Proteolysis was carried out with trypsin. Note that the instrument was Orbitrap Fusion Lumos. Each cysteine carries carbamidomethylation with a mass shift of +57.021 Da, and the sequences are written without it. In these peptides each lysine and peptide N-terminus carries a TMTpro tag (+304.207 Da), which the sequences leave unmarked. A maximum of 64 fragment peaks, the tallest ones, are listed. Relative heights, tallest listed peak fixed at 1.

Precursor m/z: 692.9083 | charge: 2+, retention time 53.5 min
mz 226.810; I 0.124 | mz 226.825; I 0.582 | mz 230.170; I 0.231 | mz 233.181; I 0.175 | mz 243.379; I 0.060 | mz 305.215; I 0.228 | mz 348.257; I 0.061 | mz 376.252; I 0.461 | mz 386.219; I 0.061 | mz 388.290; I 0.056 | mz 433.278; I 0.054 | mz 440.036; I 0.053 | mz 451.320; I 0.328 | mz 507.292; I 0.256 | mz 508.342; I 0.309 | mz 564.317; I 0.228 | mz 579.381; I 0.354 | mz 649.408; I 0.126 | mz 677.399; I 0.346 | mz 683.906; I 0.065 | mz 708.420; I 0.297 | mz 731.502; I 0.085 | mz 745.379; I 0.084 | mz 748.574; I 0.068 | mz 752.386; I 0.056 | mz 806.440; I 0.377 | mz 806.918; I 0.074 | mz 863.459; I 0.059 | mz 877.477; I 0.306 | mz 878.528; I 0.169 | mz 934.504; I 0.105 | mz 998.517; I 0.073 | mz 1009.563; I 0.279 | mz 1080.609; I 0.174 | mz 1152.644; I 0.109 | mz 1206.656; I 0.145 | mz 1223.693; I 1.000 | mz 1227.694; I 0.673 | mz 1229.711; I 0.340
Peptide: AMGIEAGK
Chance of being right: 99%
Error: -1.5 ppm
Bond coverage: 7 of 7
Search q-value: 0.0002
Identified fragments: 305.215: whole tag, 348.257: a1, 376.252: b1, 451.320: y1, 507.292: b2, 508.342: y2, 564.317: b3, 579.381: y3, 677.399: b4, 683.906: prec-H2O²⁺, 708.420: y4, 806.440: b5, 877.477: b6, 878.528: y6, 934.504: b7, 1009.563: y7